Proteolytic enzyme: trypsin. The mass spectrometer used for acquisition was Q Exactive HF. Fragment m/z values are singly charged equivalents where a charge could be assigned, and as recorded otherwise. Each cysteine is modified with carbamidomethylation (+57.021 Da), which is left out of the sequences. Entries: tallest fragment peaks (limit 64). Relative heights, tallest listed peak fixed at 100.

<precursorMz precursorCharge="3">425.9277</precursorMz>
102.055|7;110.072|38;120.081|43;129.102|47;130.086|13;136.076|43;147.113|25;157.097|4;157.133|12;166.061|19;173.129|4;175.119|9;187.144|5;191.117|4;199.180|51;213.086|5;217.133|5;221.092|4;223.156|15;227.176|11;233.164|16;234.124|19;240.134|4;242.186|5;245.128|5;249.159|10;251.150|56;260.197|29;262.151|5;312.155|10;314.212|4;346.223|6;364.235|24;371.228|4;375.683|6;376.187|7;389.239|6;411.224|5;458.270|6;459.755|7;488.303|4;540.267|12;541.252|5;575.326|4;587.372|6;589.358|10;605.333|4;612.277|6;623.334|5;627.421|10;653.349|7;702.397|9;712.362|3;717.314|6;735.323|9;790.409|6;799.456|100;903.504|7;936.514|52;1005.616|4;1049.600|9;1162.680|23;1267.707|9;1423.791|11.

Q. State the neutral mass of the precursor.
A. Mass (neutral) 1274.761 Da, computed as (m/z − 1.00728) × 3.

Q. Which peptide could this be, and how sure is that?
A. LLLHPDVVEIK
Chance of being right: 99%

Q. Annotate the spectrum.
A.
| m/z | ion |
|---|---|
| 799.456 | y7 |
| 251.150 | internal LH |
| 936.514 | y8 |
| 199.180 | a2 |
| 129.102 | y1-H2O |
| 110.072 | H immonium |
| 260.197 | y2 |
| 147.113 | y1 |
| 364.235 | internal LLH |
| 1162.680 | y10 |
| 223.156 | internal LH-CO |
| 130.086 | y1-NH3 |
| 540.267 | internal PDVVE |
| 227.176 | b2 |
| 312.155 | internal PDV |
| 1049.600 | y9 |
| 702.397 | y6 |
| 653.349 | internal PDVVEI |
| 102.055 | E immonium |
| 459.755 | y8-H2O 2+ |
| 389.239 | y3 |
| 587.372 | y5 |
| 242.186 | y2-H2O |
| 411.224 | internal PDVV |
| 213.086 | internal PD |
| 371.228 | y3-H2O |
| 488.303 | y4 |

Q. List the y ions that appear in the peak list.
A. y1, y2, y3, y4, y5, y6, y7, y8, y9 and y10.

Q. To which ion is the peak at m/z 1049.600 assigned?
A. The annotation at m/z 1049.600 is y9, which stands for the last 9 residues (LHPDVVEIK), charge 1+.

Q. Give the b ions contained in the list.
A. b2.